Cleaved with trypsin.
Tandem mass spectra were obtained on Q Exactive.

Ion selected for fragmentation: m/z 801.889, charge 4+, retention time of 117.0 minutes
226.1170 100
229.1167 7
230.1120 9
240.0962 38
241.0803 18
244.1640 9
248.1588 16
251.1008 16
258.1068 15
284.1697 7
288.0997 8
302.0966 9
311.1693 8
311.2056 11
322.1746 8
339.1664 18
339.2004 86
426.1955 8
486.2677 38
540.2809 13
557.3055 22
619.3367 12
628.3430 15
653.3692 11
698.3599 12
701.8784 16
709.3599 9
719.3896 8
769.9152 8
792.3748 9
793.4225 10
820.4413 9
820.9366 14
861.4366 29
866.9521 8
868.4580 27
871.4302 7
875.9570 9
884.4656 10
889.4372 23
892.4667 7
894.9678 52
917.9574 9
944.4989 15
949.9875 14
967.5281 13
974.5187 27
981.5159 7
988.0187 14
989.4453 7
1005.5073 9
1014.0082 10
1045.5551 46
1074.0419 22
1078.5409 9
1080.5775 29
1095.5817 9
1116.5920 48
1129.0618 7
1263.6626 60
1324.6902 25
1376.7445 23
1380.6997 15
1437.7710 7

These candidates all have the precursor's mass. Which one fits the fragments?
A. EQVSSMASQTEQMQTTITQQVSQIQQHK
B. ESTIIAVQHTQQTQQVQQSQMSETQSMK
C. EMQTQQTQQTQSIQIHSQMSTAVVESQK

Answer: A

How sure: very high
Peaks accounted for:
- y2 +HK, 284.1697
- y4 +QQ, 540.2809
- y5 +I, 653.3692
- y7 +SQ, 868.4580
- y8 +V, 967.5281
- y9 +Q, 1095.5817
- y11 +TQ, 1324.6902
- y12 +I, 1437.7710
- y12++, 719.3896
- y13++ +T, 769.9152
- y14++ +T, 820.4413
- y15++ +Q, 884.4656
- y16++ +M, 949.9875
- y17++ +Q, 1014.0082
- y18++ +E, 1078.5409
- y19++ +T, 1129.0618
- b2 +EQ, 258.1068
- y15-NH3++, 875.9570
- y17-NH3++, 1005.5073
- b2-H2O, 240.0962
- b2-NH3, 241.0803
- b3-H2O, 339.1664
- b4-H2O, 426.1955
- a2, 230.1120
- y14++ isotope, 820.9366